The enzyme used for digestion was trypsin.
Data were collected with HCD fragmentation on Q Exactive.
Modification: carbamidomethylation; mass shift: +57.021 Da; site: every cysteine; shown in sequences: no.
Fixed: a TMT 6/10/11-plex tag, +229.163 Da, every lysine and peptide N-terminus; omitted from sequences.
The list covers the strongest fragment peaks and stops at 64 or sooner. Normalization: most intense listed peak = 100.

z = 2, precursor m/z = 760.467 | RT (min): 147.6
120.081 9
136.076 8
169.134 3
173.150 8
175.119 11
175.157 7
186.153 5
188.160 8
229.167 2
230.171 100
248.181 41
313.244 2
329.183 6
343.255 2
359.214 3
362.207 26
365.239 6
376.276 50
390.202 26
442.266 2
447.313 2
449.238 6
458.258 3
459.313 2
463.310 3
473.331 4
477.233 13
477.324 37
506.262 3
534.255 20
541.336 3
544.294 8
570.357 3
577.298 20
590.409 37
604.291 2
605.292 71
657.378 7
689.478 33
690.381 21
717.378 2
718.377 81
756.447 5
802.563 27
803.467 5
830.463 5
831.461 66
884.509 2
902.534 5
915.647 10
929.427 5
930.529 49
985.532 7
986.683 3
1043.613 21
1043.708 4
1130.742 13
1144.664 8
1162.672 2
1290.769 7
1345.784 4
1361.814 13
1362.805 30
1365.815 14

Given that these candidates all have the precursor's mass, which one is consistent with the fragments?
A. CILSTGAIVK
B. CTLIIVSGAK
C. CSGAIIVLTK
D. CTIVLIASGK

The peptide is CSGAIIVLTK (C). Totals of matched b and y ions: 4 for A, 5 for B, 18 for C and 4 for D.

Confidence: 99%
Annotation:
y1 376.276
y2 477.324
y3 590.409
y4 689.478
y5 802.563
y6 915.647
y7 986.683
y8 1043.708
y9 1130.742
b1 390.202
b2 477.233
b3 534.255
b4 605.292
b5 718.377
b6 831.461
b7 930.529
b8 1043.613
b9 1144.664
y2-H2O 459.313
a1 362.207
a2 449.238
a3 506.262
a4 577.298
a5 690.381
a6 803.467
a7 902.534
int SGAI 329.183
tag ion 230.171